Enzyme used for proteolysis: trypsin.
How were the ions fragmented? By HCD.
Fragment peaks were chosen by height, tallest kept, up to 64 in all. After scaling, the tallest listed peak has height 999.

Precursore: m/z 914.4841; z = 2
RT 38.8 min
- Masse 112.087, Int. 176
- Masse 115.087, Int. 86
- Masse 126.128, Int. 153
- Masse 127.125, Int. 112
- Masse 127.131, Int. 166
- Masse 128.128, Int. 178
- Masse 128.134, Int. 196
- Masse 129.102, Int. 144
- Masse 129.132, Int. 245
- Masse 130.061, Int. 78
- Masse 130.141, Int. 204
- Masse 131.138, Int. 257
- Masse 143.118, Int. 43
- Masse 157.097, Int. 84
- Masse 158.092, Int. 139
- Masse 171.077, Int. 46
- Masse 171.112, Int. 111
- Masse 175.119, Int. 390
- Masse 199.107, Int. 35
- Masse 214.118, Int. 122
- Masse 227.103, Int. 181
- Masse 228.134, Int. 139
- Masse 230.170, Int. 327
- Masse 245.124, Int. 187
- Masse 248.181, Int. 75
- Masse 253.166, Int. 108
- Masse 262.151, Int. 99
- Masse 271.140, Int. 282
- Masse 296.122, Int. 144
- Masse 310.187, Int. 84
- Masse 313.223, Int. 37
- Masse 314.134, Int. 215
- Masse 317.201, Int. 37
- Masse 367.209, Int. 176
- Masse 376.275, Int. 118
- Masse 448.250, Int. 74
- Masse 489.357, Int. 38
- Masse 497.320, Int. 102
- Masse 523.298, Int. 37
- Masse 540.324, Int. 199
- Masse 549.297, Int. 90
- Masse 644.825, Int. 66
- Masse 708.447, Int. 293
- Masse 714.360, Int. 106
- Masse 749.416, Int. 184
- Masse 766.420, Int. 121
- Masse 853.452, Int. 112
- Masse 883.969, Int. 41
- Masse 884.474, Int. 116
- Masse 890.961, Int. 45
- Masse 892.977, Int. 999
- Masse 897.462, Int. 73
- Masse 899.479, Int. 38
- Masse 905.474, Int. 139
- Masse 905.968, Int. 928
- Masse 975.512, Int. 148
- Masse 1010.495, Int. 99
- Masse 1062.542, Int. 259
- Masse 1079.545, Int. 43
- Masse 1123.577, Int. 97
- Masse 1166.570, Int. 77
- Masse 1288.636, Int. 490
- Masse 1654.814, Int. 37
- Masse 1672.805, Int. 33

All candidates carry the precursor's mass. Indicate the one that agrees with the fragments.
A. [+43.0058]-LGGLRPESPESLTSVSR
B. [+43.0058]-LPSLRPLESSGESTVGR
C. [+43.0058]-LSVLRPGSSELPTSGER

Selected: A, [+43.0058]-LGGLRPESPESLTSVSR.

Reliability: almost certain, 99%
Ion assignments: 112.09 is imm R-NH3; 129.10 is a_1+; 143.12 is GL-CO internal; 157.10 is b_1+; 158.09 is y_1-NH3+; 171.11 is GL internal; 175.12 is y_1+; 199.11 is PE-CO internal; 214.12 is b_2+; 227.10 is PE internal; 228.13 is GGL internal; 245.12 is y_2-NH3+; 262.15 is y_2+; 271.14 is b_3+; 296.12 is PES-H2O internal; 314.13 is PES internal; 448.25 is y_4+; 523.30 is b_5-NH3+; 540.32 is b_5+; 549.30 is y_5+; 644.83 is y_12++; 714.36 is y_13-NH3++; 749.42 is y_7+; 766.42 is b_7+; 853.45 is b_8+; 905.47 is prec-H2O++; 905.97 is prec-NH3++; 975.51 is y_9+; 1062.54 is y_10+; 1079.55 is b_10+; 1166.57 is b_11+; 1288.64 is y_12+